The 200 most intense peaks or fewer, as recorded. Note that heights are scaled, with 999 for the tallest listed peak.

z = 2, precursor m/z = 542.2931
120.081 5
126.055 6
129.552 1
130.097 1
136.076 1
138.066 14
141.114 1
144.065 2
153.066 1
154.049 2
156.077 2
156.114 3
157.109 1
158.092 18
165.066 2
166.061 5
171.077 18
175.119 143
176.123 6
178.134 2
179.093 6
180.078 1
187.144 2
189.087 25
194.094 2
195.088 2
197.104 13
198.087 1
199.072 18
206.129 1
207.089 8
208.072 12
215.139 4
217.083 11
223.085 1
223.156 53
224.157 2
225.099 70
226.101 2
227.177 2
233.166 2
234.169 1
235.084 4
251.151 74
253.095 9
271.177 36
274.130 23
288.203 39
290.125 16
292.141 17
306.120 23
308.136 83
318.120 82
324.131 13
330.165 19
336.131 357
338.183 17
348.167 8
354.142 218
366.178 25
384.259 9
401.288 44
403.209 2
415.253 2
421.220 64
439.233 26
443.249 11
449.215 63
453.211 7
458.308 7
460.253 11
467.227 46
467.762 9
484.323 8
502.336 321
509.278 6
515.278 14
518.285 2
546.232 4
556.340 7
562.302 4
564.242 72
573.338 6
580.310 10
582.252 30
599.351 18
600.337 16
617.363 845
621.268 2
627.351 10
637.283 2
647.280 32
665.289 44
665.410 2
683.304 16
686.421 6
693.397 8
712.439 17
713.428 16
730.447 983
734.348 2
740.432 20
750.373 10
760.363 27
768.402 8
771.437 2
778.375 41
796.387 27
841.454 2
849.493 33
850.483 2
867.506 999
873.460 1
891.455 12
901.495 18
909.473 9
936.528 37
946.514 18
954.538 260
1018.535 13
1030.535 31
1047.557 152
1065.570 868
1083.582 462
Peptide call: ESHLDTLLR
ID confidence: very high
Also possible: nothing close
PTMs: none
Elemental formula: C46H78N14O16
Calculated monoisotopic mass: 1082.5720 Da
Mass error: -0.3 ppm
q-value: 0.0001
Order taken from the database: none
Fragment annotation:
| m/z | ion |
|---|---|
| 175.119 | y1 +R |
| 288.203 | y2 +L |
| 401.288 | y3 +L |
| 502.336 | y4 +T |
| 617.363 | y5 +D |
| 730.447 | y6 +L |
| 867.506 | y7 +H |
| 954.538 | y8 +S |
| 217.083 | b2 +ES |
| 354.142 | b3 +H |
| 467.227 | b4 +L |
| 582.252 | b5 +D |
| 683.304 | b6 +T |
| 796.387 | b7 +L |
| 909.473 | b8 +L |
| 157.109 | y1-H2O |
| 158.092 | y1-NH3 |
| 271.177 | y2-NH3 |
| 384.259 | y3-NH3 |
| 484.323 | y4-H2O |
| 599.351 | y5-H2O |
| 600.337 | y5-NH3 |
| 712.439 | y6-H2O |
| 849.493 | y7-H2O |
| 850.483 | y7-NH3 |
| 936.528 | y8-H2O |
| 199.072 | b2-H2O |
| 336.131 | b3-H2O |
| 449.215 | b4-H2O |
| 564.242 | b5-H2O |
| 665.289 | b6-H2O |
| 778.375 | b7-H2O |
| 891.455 | b8-H2O |
| 189.087 | a2 |
| 439.233 | a4 |
| 1083.582 | precursor |
| 187.144 | internal TL-CO |
| 197.104 | internal SH-CO |
| 207.089 | internal SH-H2O |
| 215.139 | internal TL |
| 223.156 | internal HL-CO |
| 225.099 | internal SH |
| 227.177 | internal LL |
| 251.151 | internal HL |
| 330.165 | internal LDT |
| 338.183 | internal SHL |
| 366.178 | internal HLD |
| 443.249 | internal LDTL |
| 453.211 | internal SHLD |
| 176.123 | y1 M+1 |
| 224.157 | internal HL-CO M+1 |
| 226.101 | internal SH M+1 |

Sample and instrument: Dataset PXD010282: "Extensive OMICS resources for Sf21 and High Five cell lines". Organisms in this study: Spodoptera frugiperda and Trichoplusia ni. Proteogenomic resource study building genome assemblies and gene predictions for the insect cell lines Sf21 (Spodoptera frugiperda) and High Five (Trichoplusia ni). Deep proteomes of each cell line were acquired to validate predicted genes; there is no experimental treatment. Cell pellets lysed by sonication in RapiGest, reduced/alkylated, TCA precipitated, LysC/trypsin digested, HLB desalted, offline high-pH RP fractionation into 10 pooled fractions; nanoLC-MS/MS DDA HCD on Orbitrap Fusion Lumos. Sample conditions: strain: High Five; material: cells; extract: tryptic peptides, high pH reversed-phase prefractionated; method: MaxQuant Andromeda peak list, HCD FTMS. Digest: trypsin. These are deconvoluted peaks, so an ion of higher charge, the precursor included, can appear at its 1+ m/z.